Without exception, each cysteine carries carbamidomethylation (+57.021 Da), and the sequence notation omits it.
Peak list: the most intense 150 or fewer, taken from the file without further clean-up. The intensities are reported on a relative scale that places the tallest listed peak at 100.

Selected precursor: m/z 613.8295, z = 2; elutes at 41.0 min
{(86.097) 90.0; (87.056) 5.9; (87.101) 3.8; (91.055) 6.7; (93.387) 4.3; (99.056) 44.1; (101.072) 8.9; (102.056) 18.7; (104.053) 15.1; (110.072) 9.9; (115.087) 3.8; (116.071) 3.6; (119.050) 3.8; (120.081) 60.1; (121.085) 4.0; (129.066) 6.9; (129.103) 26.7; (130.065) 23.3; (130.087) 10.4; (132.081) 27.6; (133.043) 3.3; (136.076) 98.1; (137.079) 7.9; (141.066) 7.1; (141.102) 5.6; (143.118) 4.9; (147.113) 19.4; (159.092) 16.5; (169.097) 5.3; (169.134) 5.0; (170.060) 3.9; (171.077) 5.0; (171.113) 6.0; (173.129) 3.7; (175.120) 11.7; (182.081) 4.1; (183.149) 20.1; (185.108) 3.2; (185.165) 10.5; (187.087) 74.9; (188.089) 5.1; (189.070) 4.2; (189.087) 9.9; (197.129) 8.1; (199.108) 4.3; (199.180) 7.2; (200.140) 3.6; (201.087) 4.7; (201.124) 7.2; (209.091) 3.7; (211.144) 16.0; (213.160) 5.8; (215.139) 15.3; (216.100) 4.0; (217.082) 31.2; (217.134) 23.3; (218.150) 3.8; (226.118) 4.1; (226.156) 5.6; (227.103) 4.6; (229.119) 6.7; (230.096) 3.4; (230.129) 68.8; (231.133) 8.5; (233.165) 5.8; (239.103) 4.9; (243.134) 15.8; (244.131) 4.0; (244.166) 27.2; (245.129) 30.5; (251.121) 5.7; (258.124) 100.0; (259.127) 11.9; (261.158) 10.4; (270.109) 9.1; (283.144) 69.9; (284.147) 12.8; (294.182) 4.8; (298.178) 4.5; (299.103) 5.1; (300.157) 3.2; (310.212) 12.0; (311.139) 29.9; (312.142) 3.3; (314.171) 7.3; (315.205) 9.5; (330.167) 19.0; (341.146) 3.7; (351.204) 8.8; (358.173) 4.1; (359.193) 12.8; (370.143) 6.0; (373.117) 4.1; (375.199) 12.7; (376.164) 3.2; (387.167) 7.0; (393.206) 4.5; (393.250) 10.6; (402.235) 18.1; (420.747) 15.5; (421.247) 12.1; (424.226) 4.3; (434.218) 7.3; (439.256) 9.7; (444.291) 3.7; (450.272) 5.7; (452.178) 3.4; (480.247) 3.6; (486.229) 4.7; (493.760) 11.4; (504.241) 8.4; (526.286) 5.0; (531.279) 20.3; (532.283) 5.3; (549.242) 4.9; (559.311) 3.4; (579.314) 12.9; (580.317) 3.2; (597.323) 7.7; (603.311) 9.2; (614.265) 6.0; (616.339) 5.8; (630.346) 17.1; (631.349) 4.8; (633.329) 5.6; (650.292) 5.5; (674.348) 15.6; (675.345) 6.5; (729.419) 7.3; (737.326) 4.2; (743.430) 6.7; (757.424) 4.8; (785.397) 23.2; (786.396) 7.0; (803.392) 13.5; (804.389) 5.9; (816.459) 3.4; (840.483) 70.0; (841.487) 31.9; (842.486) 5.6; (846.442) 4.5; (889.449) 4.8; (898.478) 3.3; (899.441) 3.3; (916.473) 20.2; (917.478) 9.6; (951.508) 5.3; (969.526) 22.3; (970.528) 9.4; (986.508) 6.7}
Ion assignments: y1 +K at 147.113 | y2 +P at 244.166 | y3 +A at 315.205 | y4 +S at 402.235 | y5 +E at 531.279 | y6 +V at 630.346 | y7 +L at 743.430 | y8 +P at 840.483 | y8++ at 420.747 | y9 +E at 969.526 | b2 +AW at 258.124 | b3 +E at 387.167 | y1-H2O at 129.103 | y1-NH3 at 130.087 | y2-H2O at 226.156 | y3-NH3 at 298.178 | y9-H2O at 951.508 | a2 at 230.129 | int PLV at 310.212 | int EPLV at 439.256 | int PLVES at 526.286 | int PLVESA at 597.323 | imm(L/I) at 86.097 | imm(E) at 102.056 | imm(W) at 159.092 | imm(L/I) isotope at 87.101 | a2 isotope at 231.133 | b2 isotope at 259.127 | y8++ isotope at 421.247 | y5 isotope at 532.283 | y6 isotope at 631.349 | y8 isotope at 841.487 | y8 2nd isotope at 842.486 | y9 isotope at 970.528
Top candidate: AWEPLVESAPK
Estimated probability: 0.90
Mods: none
Chemical formula: C57H87N13O17
Intensity explained: 36%
Bond coverage: 9 of 10
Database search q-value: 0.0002

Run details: Proteolysis: trypsin. The fragments were produced by HCD.